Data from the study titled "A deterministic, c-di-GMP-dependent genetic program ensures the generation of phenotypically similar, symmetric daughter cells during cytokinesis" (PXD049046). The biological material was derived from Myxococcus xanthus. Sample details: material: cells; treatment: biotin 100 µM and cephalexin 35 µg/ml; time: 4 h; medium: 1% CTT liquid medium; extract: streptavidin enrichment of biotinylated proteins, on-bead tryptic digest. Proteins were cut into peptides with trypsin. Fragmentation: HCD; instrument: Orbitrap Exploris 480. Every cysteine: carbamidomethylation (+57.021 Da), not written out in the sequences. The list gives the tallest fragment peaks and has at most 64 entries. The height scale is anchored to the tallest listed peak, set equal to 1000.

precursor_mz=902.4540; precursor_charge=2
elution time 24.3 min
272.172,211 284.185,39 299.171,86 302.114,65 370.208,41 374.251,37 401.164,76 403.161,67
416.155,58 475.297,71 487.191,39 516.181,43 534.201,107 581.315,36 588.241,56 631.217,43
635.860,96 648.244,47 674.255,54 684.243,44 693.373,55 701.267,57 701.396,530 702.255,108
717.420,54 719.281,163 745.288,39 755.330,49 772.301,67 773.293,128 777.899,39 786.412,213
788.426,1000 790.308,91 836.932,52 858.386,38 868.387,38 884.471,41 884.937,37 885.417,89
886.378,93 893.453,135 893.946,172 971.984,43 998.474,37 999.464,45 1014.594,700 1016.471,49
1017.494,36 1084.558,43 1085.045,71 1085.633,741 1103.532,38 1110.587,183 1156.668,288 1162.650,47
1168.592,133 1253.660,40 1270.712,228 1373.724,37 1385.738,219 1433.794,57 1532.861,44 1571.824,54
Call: MTWDNAALLSPETAKR (prob. 0.99)
Calculated monoisotopic mass: 1802.8985 Da; Precursor mass error: -2.8 ppm; Cleavages seen: 11 of 15; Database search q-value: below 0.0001; From protein: Molybdopterin oxidoreductase (BHS09_30415, A0AAE6G4P6); Organism: Myxococcus xanthus; Order taken from the database: P11-E12, A14-R16
Ions assigned:
302.114	int WD
370.208	int NAAL
374.251	y3
401.164	b3-H2O
403.161	int TWD
416.155	int WDN
475.297	y4
487.191	int WDNA
534.201	b4
631.217	b5-NH3
635.860	y12^2
648.244	b5
693.373	y13^2
701.267	b6-H2O
701.396	y6
702.255	b6-NH3
719.281	b6
772.301	b7-H2O
773.293	b7-NH3
777.899	y14-NH3^2
786.412	y14^2
788.426	y7
836.932	y15^2
886.378	b8-NH3
893.453	p-H2O^2
893.946	p-NH3^2
998.474	b9-H2O
999.464	b9-NH3
1014.594	y9
1085.633	y10
1156.668	y11
1270.712	y12
1385.738	y13
1571.824	y14